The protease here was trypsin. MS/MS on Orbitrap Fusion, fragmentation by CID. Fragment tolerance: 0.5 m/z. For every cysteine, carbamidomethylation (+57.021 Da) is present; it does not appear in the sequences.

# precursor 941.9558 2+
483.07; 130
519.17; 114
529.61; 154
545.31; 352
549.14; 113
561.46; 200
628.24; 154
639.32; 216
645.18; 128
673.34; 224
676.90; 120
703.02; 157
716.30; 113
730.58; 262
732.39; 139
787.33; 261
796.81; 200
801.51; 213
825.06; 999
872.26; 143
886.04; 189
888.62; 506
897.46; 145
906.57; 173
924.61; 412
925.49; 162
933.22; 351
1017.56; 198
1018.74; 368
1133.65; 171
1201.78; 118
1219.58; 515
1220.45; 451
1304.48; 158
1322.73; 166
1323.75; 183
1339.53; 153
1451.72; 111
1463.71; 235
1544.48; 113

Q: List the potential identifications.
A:
1) AYGEGSVSDESAGKLQER - firm

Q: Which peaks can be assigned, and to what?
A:
545.31 y4
673.34 y5
730.58 y6
801.51 y7
888.62 y8
1017.56 y9
1219.58 y11
825.06 y16^2
906.57 y17^2
1451.72 b15
897.46 y17-H2O^2
933.22 p-H2O^2
1220.45 y11 isotope

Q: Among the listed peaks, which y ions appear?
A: y4, y5, y6, y7, y8, y9, y11, y16 and y17.

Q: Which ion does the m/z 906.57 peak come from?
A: What appears at m/z 906.57 is y17^2, namely the last 17 residues (YGEGSVSDESAGKLQER), charge 2+.

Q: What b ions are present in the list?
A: b15.

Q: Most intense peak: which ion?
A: The ion observed at m/z 825.06 is y16^2. It represents the last 16 residues (GEGSVSDESAGKLQER), charge 2+.